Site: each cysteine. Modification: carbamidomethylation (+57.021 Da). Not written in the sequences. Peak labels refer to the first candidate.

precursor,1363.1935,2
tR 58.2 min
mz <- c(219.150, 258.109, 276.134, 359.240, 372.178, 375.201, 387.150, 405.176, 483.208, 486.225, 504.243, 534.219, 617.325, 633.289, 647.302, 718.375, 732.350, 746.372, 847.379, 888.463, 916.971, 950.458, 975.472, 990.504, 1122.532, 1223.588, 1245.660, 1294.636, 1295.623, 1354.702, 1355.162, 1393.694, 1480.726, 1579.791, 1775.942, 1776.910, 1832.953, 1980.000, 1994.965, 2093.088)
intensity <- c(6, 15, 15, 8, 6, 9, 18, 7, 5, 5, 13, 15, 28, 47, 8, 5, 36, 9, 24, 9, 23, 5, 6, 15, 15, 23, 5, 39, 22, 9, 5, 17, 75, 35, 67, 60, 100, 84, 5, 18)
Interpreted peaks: y3 at 359.240, y5 at 617.325, y6 at 732.350, y7 at 847.379, y8 at 975.472, y9 at 1122.532, y10 at 1223.588, y11 at 1294.636, y12 at 1393.694, y13 at 1480.726, y14 at 1579.791, y16++ at 888.463, y17 at 1832.953, y17++ at 916.971, y18 at 1980.000, y18++ at 990.504, y19 at 2093.088, b3 at 375.201, b4 at 504.243, b5 at 633.289, b6 at 746.372, b8 at 950.458, b11 at 1245.660, a2 at 219.150, a6 at 718.375, internal-QE at 258.109, internal-FQ at 276.134, internal-EEI at 372.178, internal-QEE at 387.150, internal-FQE at 405.176, internal-FQEE at 534.219
Top hit: VFQEEIFGPVVSVATFKDDEEALR (very strong)
Precursor mass error: +2.9 ppm
Intensity explained: 80%
Precursor neutral mass: 2724.372 Da
Order not shown by the fragments: V1-Q3, P9-V10, A22-R24

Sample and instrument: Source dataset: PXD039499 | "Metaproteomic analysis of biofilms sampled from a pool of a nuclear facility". Protease used: trypsin. Data acquired on Q Exactive HF.